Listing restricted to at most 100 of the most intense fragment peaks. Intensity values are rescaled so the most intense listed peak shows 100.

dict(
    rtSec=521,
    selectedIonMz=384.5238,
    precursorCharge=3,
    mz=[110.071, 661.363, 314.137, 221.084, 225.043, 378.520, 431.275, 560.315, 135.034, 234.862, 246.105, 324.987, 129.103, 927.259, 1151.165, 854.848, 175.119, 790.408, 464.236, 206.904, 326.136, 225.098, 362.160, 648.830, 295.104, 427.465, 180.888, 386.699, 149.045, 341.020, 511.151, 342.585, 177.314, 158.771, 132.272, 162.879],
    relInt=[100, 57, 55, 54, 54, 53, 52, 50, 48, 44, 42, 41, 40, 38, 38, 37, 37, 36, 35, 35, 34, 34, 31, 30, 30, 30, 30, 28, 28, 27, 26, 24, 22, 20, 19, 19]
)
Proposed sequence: HSHETEQKR - 0.99
Modified residues: none | Chemical formula: C46H74N18O17 | Calculated monoisotopic mass: 1150.5479 Da | Matched intensity: 40% | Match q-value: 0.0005 | Species: Homo sapiens | Observed mass: 1150.550 Da
Identified fragments: 110.07 [immonium H], 175.12 [y1], 225.10 [b2], 246.11 [b4++], 362.16 [b3], 378.52 [parent-H2O+++], 386.70 [y6-H2O++], 431.28 [y3], 464.24 [y7++], 560.32 [y4], 661.36 [y5], 790.41 [y6]

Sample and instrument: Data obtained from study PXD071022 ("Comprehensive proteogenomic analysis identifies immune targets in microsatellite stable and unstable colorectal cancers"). The sample was prepared from Homo sapiens. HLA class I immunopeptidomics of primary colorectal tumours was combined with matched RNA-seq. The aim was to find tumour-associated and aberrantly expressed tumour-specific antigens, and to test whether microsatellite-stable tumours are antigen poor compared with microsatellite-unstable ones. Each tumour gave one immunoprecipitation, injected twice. Experimental condition: material: primary tumor tissue (colon); clinical group: colorectal adenocarcinoma; extract: HLA class I peptides (W6/32 immunoprecipitation). Enzyme field: none; sample not digested. Instrument of acquisition: Orbitrap Ascend.